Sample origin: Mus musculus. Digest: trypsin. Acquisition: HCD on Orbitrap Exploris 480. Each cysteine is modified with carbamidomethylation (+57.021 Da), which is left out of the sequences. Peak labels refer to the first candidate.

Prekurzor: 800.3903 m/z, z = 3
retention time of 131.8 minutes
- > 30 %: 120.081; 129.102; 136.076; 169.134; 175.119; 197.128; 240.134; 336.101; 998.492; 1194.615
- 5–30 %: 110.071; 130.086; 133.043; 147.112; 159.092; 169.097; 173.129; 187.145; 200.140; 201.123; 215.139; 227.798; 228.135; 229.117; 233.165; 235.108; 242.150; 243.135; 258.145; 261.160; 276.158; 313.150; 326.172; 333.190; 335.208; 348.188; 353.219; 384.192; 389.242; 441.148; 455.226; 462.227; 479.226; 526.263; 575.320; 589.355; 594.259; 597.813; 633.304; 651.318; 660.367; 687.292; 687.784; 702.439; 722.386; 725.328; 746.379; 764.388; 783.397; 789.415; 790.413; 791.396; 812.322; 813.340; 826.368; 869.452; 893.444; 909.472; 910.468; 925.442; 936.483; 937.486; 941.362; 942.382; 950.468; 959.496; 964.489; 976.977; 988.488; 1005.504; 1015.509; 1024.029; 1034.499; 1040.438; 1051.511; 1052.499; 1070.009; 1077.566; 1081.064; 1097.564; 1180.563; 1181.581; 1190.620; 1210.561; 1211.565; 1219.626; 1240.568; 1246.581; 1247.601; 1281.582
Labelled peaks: imm. F 120.081, y1-18 129.102, b2-18 197.128, y7 812.322, y1 147.112, b2 215.139, y8 941.362, y9 1040.438, b9 1005.504, y4 479.226, y1-17 130.086, a2 187.145, y11 isotope 1211.565, y11 1210.561, y12 1281.582, y3 348.188, y5 594.259, b7-17 746.379, b9-17 988.488
Hits:
1. ITFSNSLQNIAGIVESMDMNSK 99%
PTMs: none
Share of listed intensity explained: 24%
Bonds covered: 11 of 21
Neutral mass: 2398.149 Da